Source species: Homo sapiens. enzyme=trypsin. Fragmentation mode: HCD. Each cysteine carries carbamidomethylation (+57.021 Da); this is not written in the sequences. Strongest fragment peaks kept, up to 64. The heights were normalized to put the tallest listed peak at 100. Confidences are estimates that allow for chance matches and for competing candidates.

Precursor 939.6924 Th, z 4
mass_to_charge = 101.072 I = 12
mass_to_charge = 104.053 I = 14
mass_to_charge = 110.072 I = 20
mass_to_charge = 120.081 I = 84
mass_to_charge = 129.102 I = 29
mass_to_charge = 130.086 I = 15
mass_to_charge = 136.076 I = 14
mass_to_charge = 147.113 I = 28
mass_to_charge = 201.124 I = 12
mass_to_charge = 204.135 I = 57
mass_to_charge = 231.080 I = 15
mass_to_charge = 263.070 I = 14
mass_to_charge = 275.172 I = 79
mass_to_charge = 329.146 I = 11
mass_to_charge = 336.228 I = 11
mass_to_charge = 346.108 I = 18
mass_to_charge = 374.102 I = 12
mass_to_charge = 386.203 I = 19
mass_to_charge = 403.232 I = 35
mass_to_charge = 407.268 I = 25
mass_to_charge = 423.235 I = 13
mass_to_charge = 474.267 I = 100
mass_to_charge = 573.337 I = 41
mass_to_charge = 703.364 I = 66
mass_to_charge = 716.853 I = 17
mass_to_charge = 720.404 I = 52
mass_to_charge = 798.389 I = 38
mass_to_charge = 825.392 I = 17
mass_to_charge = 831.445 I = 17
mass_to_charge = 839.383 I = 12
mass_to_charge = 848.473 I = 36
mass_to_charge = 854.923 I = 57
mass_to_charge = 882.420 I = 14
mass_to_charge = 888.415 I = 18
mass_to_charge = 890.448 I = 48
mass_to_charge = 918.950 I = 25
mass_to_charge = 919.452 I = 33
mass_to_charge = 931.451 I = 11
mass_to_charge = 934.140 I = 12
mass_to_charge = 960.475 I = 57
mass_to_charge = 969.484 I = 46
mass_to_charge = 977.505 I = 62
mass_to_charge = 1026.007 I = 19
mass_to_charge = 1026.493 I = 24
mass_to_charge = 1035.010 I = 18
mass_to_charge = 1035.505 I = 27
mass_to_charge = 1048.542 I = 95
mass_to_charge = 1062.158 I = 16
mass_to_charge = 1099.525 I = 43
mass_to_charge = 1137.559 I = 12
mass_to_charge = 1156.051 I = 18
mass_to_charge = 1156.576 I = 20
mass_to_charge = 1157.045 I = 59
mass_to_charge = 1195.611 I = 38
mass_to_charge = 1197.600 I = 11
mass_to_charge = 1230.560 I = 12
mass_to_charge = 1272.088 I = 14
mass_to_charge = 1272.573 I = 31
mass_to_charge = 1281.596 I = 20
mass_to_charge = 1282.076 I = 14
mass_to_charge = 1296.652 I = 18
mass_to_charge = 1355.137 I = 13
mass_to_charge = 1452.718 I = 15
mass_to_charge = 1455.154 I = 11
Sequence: VVSHCLELGAASAHYIAGTMEDM(+15.99)TFAEQFVAQAGK, probability 95%
Modified residues: oxidation on M23
Precursor error: -0.7 ppm
Intensity explained: 77%
Protein match: 11-beta-hydroxysteroid dehydrogenase 1 (HSD11B1, P28845)
Residues: 74-108
Protein's organism: Homo sapiens
Order taken from the database: V1-H4, C5-E7, L8-A11, S12-H14
What each peak is:
y1	147.113
y2	204.135
y3	275.172
y4	403.232
y5	474.267
y6	573.337
y7	720.404
y8	848.473
y9	977.505
y10	1048.542
y11	1195.611
y12	1296.652
b4	423.235
b7	825.392
b11	1137.559
b14²⁺	716.853
b15²⁺	798.389
b16²⁺	854.923
b17²⁺	890.448
b18²⁺	918.950
b19²⁺	969.484
b20²⁺	1035.010
b21²⁺	1099.525
b22²⁺	1157.045
b23²⁺	1230.560
y1-H2O	129.102
y1-NH3	130.086
y4-NH3	386.203
y8-NH3	831.445
y9-NH3	960.475
b20-H2O²⁺	1026.007
b24-H2O²⁺	1272.088
int. DM(+15.99)	263.070
int. AEQ	329.146
immonium Q	101.072
immonium M	104.053
immonium H	110.072
immonium F	120.081
immonium Y	136.076
b18²⁺+i	919.452
b20²⁺+i	1035.505